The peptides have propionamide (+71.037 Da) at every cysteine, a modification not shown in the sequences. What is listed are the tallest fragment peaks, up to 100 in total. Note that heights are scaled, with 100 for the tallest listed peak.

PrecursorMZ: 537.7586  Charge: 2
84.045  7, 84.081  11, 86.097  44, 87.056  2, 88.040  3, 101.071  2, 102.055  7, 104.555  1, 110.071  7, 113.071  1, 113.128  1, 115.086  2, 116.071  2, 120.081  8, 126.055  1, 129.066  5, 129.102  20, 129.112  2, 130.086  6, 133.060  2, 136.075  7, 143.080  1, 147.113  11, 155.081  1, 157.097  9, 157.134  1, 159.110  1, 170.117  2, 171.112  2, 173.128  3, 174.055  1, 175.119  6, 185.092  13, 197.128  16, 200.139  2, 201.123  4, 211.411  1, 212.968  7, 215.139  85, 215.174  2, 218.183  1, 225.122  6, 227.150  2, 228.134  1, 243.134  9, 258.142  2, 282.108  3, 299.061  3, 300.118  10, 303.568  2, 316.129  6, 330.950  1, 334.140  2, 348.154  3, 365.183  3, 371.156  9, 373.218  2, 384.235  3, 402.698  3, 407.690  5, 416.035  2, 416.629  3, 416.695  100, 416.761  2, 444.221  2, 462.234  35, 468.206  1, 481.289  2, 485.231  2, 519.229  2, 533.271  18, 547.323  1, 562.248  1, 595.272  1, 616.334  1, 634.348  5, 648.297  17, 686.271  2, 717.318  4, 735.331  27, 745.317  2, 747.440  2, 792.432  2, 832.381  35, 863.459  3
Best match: EIPSDAPW[Dioxidation]K
Estimated probability: 90%
Other contenders: -
Chemical formula: C48H71N11O17
Calculated monoisotopic mass: 1073.5029 Da
Share of listed intensity explained: 77%
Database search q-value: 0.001
Source protein: Amine oxidase [flavin-containing] B (MAOB, P56560)
Residues: 128-136
Organism: Bos taurus
Observed mass: 1073.503 Da
Peak identities: 84.045 is imm(E-H2O), 84.081 is imm(K-NH3), 86.097 is imm(L/I), 88.040 is imm(D), 102.055 is a1+, 129.102 is y1-H2O+, 130.086 is y1-NH3+, 147.113 is y1+, 157.097 is PS-CO internal, 185.092 is PS internal, 215.139 is a2+, 225.122 is b2-H2O+, 243.134 is b2+, 282.108 is PSD-H2O internal, 300.118 is PSD internal, 316.129 is PW[Dioxidation] internal, 348.154 is y2-NH3+, 365.183 is y2+, 371.156 is PSDA internal, 407.690 is y7-H2O++, 416.695 is y7++, 444.221 is y3-H2O+, 462.234 is y3+, 468.206 is PSDAP internal, 533.271 is y4+, 595.272 is b6-H2O+, 648.297 is y5+, 717.318 is y6-H2O+, 735.331 is y6+, 832.381 is y7+

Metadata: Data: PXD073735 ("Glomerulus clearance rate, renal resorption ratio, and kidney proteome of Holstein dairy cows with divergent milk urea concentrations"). Source species: Bos taurus. Peptides were generated by digestion with trypsin. Instrument = Q Exactive HF.